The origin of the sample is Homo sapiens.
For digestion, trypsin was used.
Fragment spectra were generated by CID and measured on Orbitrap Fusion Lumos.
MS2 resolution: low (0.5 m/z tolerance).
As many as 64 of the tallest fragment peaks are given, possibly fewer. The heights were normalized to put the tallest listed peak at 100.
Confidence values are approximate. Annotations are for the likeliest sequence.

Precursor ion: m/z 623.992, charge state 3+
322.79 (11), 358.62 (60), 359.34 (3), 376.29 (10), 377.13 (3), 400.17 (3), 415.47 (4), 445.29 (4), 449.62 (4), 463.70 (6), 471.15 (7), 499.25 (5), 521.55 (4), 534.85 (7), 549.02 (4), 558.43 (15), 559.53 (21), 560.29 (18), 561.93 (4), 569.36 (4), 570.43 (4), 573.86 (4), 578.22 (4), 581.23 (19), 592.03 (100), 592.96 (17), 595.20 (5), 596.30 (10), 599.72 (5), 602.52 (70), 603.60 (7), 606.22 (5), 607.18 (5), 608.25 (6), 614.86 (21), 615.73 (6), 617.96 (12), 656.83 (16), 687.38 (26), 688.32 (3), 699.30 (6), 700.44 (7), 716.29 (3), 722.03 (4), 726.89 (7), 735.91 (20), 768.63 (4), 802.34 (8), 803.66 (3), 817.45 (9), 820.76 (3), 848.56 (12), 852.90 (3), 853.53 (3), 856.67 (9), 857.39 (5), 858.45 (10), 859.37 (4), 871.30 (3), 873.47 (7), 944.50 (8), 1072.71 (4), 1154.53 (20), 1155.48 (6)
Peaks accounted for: 400.17 y3 +PQR | 471.15 y4 +A | 558.43 y5 +S | 687.38 y6 +E | 802.34 y7 +D | 873.47 y8 +A | 944.50 y9 +A | 1154.53 y11 +PL | 445.29 b2 +[TMT6plex]-SQ | 716.29 b4 +RD | 358.62 b4++ | 534.85 b8++ | 592.03 b9++ +D | 656.83 b10++ +E | 700.44 b11++ +S | 735.91 b12++ +A | 848.56 b14++ +PQ | 688.32 y6 iso1 | 1155.48 y11 iso1
Peptide candidates:
1. [TMT6plex]-SQRDPLAADESAPQR [very high, 99%]
Formula: C74[13C]4H129N24[15N]O28 | Calculated mass: 1868.9543 Da | Protein match: Protein LTV1 homolog (LTV1, Q96GA3) | Residues: 24-38 | Taxon: Homo sapiens | Neutral mass: 1868.954 Da